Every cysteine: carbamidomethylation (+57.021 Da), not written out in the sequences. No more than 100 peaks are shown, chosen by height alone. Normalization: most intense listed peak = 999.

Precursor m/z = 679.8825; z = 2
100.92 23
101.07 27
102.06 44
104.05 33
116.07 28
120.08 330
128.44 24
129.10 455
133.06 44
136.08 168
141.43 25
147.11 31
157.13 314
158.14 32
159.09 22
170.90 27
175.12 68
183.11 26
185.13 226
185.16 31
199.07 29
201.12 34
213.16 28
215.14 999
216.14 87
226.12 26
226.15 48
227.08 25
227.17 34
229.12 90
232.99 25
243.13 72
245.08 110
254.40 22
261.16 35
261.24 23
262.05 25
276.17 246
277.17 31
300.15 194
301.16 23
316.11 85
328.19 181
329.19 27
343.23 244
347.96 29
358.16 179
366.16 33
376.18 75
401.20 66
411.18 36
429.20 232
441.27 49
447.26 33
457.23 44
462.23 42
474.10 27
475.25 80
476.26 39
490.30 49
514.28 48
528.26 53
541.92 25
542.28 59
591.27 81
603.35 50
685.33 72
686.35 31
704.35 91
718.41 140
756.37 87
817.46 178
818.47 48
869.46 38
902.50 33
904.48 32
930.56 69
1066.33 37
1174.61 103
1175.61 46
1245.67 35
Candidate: LADELVDLFKPV
Assignment confidence: very high, 99%
PTMs: none
Monoisotopic mass: 1357.7493 Da
Intensity explained: 68%
Precursor neutral mass: 1357.750 Da
Cleavage: one end was not made by the enzyme
Interpreted peaks:
102.06 immonium E
120.08 immonium F
157.13 a(2)
158.14 a(2) 13C
185.13 b(2)
185.16 int(LV-CO)
201.12 int(DL-CO)
213.16 int(LV)
215.14 y(2)
216.14 y(2) 13C
226.15 int(KP)
229.12 int(DL)
243.13 int(EL)
245.08 int(DE)
261.16 int(LF)
276.17 int(FK)
277.17 int(FK) 13C
300.15 b(3)
301.16 b(3) 13C
316.11 int(ADE)
328.19 int(LVD)
343.23 y(3)
358.16 int(DEL)
376.18 int(DLF)
401.20 a(4)
411.18 b(4)-H2O
429.20 b(4)
441.27 int(LVDL)
457.23 int(DELV)
475.25 int(VDLF)
476.26 int(VDLF) 13C
490.30 y(4)
514.28 a(5)
542.28 b(5)
718.41 y(6)
756.37 b(7)
869.46 b(8)
930.56 y(8)
1245.67 y(11)

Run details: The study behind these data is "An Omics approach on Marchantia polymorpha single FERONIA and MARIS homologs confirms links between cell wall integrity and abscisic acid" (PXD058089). The specimen is from Marchantia polymorpha. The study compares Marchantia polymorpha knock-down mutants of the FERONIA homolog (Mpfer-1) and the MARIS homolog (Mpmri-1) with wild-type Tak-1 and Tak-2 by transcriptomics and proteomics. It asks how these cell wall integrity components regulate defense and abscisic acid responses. The sample: run type: fraction series; material: thallus with rhizoids; pooled conditions: Tak-1, Tak-2, Mpfer-1, Mpmri-1; extract: strong cation exchange fractionation; fraction: SCX fraction 7. Proteolysis was carried out with trypsin. Acquisition details: instrument Q Exactive Plus, fragmentation HCD.